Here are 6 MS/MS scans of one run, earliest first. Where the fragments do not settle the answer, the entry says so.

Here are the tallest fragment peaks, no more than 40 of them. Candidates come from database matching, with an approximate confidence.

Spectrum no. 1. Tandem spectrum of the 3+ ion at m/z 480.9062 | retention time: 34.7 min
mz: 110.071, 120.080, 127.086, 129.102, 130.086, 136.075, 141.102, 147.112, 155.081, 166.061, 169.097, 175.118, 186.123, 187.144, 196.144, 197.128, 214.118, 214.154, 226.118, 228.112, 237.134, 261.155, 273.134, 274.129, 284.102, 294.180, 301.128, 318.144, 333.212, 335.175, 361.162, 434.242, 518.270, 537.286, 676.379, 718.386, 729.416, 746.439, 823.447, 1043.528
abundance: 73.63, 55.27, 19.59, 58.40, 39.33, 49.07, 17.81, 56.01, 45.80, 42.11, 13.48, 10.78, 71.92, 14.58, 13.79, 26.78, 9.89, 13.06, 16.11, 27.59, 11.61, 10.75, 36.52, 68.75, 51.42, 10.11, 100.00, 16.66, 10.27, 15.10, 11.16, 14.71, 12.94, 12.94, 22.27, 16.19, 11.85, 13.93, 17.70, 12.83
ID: YHPGYFGK[Carbamidomethyl]VGMK (0.75)
Peak labels: 301.128 b2 | 110.071 immonium H | 129.102 y1-H2O | 147.112 y1 | 120.080 immonium F | 136.075 immonium Y | 155.081 int PG | 130.086 y1-NH3 | 273.134 a2 | 676.379 y6 | 127.086 int PG-CO | 823.447 y7 | 318.144 y3-NH3 | 335.175 y3 | 434.242 y4 | 1043.528 y9

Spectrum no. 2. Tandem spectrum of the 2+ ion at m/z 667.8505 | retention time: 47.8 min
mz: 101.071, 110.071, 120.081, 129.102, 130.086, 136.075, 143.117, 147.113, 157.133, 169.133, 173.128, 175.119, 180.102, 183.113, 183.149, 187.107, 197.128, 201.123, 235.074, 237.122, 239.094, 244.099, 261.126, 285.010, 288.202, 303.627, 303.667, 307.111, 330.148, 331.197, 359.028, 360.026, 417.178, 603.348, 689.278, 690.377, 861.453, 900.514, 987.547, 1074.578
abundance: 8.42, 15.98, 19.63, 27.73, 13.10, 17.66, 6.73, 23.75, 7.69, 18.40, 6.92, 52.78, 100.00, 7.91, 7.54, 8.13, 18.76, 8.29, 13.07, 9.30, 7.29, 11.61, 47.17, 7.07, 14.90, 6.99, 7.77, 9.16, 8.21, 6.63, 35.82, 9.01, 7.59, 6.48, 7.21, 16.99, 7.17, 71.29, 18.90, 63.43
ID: IM[Oxidation]SSPLSK[Carboxymethyl]ELR (0.75)
Peak labels: 900.514 y7 | 1074.578 y9 | 175.119 y1 | 261.126 b2 | 987.547 y8 | 197.128 b2-CH4SO | 690.377 y5 | 288.202 y2 | 235.074 int M[Oxidation]S | 201.123 int LS | 330.148 b3-H2O | 183.113 int LS-H2O | 417.178 b4-H2O | 173.128 int LS-CO | 603.348 y4

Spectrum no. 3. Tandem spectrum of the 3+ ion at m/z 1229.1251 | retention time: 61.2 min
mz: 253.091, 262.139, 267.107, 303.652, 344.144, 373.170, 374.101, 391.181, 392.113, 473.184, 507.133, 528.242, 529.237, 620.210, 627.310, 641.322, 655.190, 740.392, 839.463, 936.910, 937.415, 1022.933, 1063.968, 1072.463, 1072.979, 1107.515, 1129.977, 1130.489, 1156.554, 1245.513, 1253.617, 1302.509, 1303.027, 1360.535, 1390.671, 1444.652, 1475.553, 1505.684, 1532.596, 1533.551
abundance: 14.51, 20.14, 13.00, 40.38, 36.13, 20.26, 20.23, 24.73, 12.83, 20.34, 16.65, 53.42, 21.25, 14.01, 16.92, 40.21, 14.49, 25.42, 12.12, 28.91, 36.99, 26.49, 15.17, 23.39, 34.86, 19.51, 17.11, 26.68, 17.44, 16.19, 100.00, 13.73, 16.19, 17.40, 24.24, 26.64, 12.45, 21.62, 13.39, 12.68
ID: DLDEM[Oxidation]DDDDDDDDVGDHDDDHPGMEVVLHEDK picked at isotope +2 (0.99)
Peak labels: 1253.617 y11 | 528.242 y4 | 641.322 y5 | 937.415 y16 2+ M+1 | 344.144 b3 | 936.910 y16 2+ | 1022.933 y18 2+ | 740.392 y6 | 391.181 y3 | 1390.671 y12 | 1072.463 y19 2+ | 1505.684 y13 | 473.184 b4 | 373.170 y3-H2O | 374.101 int DEM[Oxidation]-H2O | 262.139 y2 | 1156.554 y10 | 1129.977 y20 2+ | 627.310 y11 2+ | 1063.968 y19-NH3 2+ | 253.091 int DH | 1302.509 y23 2+ | 1532.596 y27 2+ | 267.107 int HE | 392.113 int DEM[Oxidation] | 839.463 y7

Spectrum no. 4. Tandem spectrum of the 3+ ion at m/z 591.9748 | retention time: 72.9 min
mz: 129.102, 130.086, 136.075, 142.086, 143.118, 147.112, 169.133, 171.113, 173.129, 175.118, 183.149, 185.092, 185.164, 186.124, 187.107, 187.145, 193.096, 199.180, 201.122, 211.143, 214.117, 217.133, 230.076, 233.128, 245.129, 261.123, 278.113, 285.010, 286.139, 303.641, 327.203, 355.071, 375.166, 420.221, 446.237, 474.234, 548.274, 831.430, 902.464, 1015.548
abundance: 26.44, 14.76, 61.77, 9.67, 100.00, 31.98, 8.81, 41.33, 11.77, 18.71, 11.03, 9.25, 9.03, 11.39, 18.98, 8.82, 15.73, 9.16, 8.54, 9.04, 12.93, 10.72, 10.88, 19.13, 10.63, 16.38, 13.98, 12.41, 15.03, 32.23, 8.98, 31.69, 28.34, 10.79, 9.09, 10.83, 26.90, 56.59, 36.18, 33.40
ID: GLDPYNVLAPK[Carboxymethyl]GASGTR (0.75)
Peak labels: 143.118 a2 | 136.075 immonium Y | 831.430 y8 | 171.113 b2 | 902.464 y9 | 1015.548 y10 | 375.166 int PYN | 548.274 y6 | 233.128 int PY-CO | 175.118 y1 | 261.123 int PY | 286.139 b3 | 278.113 int YN | 214.117 int NV | 186.124 int NV-CO | 474.234 y5-NH3 | 420.221 y4 | 327.203 int NVL

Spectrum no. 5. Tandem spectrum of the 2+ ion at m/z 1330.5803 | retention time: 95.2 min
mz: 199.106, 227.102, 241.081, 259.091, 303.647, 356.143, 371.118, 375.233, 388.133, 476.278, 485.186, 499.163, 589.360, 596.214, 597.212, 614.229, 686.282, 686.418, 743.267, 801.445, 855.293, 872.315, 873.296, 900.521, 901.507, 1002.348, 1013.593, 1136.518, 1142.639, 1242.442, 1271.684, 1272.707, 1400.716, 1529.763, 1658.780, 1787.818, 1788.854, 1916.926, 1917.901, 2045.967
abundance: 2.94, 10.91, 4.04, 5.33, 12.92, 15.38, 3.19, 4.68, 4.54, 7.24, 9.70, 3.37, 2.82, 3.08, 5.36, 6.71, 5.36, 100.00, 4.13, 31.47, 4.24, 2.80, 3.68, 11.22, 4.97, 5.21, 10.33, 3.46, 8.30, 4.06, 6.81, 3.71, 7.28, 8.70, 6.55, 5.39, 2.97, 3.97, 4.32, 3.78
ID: ESGDPEEEEEEEEELVDPLTTVR (0.99)
Peak labels: 686.418 y6 | 801.445 y7 | 356.143 int PEE | 900.521 y8 | 227.102 int PE | 1013.593 y9 | 485.186 int PEEE | 1529.763 y13 | 1142.639 y10 | 1400.716 y12 | 476.278 y4 | 1271.684 y11 | 614.229 int PEEEE | 1658.780 y14 | 597.212 b6-H2O | 259.091 int EE | 1002.348 b9 | 375.233 y3 | 388.133 int EEE | 855.293 b8-H2O | 743.267 int PEEEEE | 1242.442 b11-H2O | 241.081 int EE-H2O | 1916.926 y16 | 2045.967 y17 | 873.296 b8 | 1136.518 y19 2+ | 371.118 b4-H2O | 199.106 int PE-CO | 589.360 y5

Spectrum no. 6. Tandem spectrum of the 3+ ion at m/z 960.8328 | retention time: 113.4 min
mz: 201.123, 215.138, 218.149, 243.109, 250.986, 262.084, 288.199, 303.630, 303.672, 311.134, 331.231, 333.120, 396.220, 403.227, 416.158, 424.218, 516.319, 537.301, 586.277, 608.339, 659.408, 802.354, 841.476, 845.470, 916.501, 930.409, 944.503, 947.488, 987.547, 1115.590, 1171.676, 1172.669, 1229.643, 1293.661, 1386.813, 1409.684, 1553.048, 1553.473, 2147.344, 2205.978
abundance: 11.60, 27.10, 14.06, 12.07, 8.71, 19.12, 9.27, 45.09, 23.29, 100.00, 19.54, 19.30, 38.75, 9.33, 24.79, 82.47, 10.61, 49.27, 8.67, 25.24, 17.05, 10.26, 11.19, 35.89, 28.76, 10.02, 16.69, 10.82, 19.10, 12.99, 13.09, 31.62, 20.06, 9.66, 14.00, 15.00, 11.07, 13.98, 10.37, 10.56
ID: GIGTDEFTLNRIM[Oxidation]VSRSEIDLLDIR picked at isotope +1 (0.55) or GIGTDEFTLN[Deamidated]RIM[Oxidation]VSRSEIDLLDIR (0.05)
A deamidated peptide is hard to tell from a heavier isotope of the unmodified one.
Peak labels, taking the likeliest candidate: 537.301 y9 2+ | 916.501 y15 2+ | 947.488 b17 2+ | 516.319 y4 | 403.227 y3 | 288.199 y2

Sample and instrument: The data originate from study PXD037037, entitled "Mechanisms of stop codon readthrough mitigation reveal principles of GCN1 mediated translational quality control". Species in the dataset: Caenorhabditis elegans and Homo sapiens. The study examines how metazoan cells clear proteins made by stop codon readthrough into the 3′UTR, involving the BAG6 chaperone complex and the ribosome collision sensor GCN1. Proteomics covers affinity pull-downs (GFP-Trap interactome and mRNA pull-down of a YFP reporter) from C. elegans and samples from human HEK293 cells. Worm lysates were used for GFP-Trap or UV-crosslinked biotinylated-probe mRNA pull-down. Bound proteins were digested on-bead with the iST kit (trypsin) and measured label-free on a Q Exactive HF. Enzyme: trypsin. The spectra come from Q Exactive HF, and fragmentation was by HCD.